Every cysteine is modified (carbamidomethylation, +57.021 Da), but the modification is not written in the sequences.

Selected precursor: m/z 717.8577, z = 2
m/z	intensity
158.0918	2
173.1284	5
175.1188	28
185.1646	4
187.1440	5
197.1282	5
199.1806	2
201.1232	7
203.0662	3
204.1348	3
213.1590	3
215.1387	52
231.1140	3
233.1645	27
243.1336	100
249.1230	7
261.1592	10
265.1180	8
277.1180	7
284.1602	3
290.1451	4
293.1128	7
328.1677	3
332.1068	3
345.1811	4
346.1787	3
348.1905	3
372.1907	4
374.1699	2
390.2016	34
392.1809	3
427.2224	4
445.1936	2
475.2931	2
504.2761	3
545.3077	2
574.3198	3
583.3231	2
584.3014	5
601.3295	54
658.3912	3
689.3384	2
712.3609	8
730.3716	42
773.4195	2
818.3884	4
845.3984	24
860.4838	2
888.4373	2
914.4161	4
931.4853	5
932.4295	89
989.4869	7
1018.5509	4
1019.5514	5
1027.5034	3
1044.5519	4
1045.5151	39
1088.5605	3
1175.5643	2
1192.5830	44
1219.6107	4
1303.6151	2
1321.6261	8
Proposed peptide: IEFLSDEPTLDR
Reliability: 99%
Mass error: -2.1 ppm; Intensity explained: 84%; Bond coverage: 10 of 11; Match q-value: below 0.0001; Protein's organism: Ruegeria pomeroyi; Observed mass: 1433.701 Da; Order not shown by the fragments: T9-L10
Peak annotations:
mz,ion
243.1336,b2
932.4295,y8
601.3295,y5
215.1387,a2
1192.5830,y10
730.3716,y6
1045.5151,y9
390.2016,b3
175.1188,y1
233.1645,int FL-CO
845.3984,y7
261.1592,int FL
1321.6261,y11
712.3609,y6-H2O
201.1232,int LS
277.1180,int EF
249.1230,int EF-CO
584.3014,y5-NH3
173.1284,int LS-CO
290.1451,y2
914.4161,y8-H2O
372.1907,b3-H2O
332.1068,int SDE
348.1905,int FLS
504.2761,y4
1027.5034,y9-H2O
203.0662,int SD
445.1936,int LSDE
1303.6151,y11-H2O
158.0918,y1-NH3
1175.5643,y10-NH3
583.3231,y5-H2O

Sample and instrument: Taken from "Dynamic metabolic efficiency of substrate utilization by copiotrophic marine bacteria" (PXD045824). Species listed for the study: Alteromonas macleodii and Ruegeria pomeroyi DSS-3. Cleaved with trypsin. Spectra were acquired on Orbitrap Fusion.